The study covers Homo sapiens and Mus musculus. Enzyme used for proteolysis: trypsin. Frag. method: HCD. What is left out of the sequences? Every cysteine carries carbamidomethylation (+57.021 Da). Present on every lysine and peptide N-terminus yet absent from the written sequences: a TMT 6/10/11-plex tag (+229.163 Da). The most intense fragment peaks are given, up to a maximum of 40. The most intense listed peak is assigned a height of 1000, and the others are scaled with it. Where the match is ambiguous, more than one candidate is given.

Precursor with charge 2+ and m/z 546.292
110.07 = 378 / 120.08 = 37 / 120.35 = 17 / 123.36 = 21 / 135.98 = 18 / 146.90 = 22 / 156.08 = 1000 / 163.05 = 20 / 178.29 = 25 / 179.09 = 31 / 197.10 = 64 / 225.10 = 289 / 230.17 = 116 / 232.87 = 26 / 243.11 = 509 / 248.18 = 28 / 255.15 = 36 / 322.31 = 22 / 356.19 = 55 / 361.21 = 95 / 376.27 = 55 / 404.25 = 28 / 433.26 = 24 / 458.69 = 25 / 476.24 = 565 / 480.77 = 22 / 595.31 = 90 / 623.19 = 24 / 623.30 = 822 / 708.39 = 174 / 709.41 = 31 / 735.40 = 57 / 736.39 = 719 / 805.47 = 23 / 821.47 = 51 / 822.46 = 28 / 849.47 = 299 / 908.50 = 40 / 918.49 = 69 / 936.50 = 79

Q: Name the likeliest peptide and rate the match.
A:
* MDFILSH	99%

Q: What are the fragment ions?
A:
| m/z | ion |
|---|---|
| 156.08 | y1 |
| 623.30 | b3 |
| 736.39 | b4 |
| 476.24 | b2 |
| 243.11 | y2 |
| 110.07 | H immonium |
| 849.47 | b5 |
| 225.10 | y2-18 |
| 708.39 | a4 |
| 230.17 | tag ion |
| 361.21 | b1 |
| 595.31 | a3 |
| 936.50 | b6 |
| 918.49 | b6-18 |
| 356.19 | y3 |
| 821.47 | a5 |
| 908.50 | a6 |
| 120.08 | F immonium |